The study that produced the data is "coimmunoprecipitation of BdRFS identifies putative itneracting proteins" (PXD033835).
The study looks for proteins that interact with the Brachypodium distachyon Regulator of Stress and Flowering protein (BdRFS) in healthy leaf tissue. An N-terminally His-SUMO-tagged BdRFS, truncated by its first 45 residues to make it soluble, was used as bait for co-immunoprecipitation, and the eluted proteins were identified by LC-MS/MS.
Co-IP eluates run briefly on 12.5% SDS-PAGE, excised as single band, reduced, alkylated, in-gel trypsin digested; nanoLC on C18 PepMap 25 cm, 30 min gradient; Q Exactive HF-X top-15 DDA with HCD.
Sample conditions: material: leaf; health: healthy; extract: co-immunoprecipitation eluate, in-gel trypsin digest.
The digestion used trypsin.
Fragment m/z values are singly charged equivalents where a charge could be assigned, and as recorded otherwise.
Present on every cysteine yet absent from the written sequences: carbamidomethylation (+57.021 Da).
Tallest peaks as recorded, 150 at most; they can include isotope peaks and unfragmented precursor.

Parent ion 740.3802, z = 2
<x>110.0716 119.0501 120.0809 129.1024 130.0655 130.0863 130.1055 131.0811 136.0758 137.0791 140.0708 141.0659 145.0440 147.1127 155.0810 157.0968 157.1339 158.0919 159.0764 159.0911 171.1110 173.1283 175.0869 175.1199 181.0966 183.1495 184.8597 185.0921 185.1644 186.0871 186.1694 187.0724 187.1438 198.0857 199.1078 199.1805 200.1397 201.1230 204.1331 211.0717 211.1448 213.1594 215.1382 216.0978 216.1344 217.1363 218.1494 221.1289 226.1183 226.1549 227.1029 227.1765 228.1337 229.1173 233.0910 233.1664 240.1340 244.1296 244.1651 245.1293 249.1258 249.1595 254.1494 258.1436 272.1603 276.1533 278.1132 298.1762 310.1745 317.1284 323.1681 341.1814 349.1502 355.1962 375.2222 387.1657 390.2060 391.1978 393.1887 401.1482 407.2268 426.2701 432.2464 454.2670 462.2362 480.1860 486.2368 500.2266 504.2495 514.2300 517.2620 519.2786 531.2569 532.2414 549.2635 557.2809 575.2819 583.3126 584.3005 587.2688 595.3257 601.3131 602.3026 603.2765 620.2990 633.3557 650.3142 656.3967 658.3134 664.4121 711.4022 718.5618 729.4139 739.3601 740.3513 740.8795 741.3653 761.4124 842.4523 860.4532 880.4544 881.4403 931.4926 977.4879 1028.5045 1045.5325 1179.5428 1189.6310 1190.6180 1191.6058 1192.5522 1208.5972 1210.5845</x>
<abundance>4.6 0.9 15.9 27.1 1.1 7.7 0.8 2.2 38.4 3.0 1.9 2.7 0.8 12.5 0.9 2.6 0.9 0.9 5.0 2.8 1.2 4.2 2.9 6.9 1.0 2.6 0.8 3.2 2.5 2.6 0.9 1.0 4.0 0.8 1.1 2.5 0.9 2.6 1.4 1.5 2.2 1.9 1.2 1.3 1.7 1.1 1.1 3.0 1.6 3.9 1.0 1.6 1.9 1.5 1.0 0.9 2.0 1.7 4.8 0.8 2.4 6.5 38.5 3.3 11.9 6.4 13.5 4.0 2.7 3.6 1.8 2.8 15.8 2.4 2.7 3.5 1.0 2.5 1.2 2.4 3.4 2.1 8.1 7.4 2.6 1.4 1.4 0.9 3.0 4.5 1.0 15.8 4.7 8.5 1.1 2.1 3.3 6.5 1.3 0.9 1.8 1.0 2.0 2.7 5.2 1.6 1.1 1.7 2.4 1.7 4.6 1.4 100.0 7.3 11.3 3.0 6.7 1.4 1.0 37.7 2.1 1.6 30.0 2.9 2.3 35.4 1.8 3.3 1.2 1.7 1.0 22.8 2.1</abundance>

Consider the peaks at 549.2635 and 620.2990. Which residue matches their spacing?
Gap: 71.0355 | Match: alanine (A) | Residue mass: 71.0371

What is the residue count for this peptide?
Its length is 14 residues.

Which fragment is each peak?
729.4139 y7, 254.1494 b3-H2O, 136.0758 imm(Y), 860.4532 y8, 1045.5325 y10, 931.4926 y9, 129.1024 y1-H2O, 1208.5972 y11, 519.2786 y5, 349.1502 int. YNA, 278.1132 int. YN, 147.1127 y1, 272.1603 b3, 532.2414 b5-NH3, 432.2464 y4, 130.0863 y1-NH3, 454.2670 int. PLSGV, 583.3126 int. PLSGVE, 276.1533 y2, 620.2990 b6, 159.0764 b2, 244.1651 a3, 531.2569 b5-H2O, 711.4022 y7-H2O, 173.1283 int. SI-CO, 298.1762 int. PLS, 317.1284 int. NAM, 258.1436 y2-H2O, 137.0791 imm(Y) M+1, 141.0659 b2-H2O, 375.2222 y3, 603.2765 b6-NH3, 157.0968 int. GV, 183.1495 int. PL-CO, 186.0871 int. NA, 201.1230 int. SI, 462.2362 int. IYNA, 391.1978 int. IYN, 355.1962 int. PLSG, 1028.5045 y10-NH3, 131.0811 a2, 211.1448 int. PL, 244.1296 int. SGV, 226.1183 int. SGV-H2O, 229.1173 int. VE, 549.2635 b5, 158.0919 int. NA-CO, 130.1055 y1-H2O M+1

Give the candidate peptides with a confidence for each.
1) ASIYNAMPLSGVEK (0.99)

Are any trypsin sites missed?
Zero missed sites.

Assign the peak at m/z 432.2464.
m/z 432.2464 is labelled y4, which refers to the last 4 residues (GVEK), charge 1+.

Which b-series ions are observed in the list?
b2, b3, b5 and b6.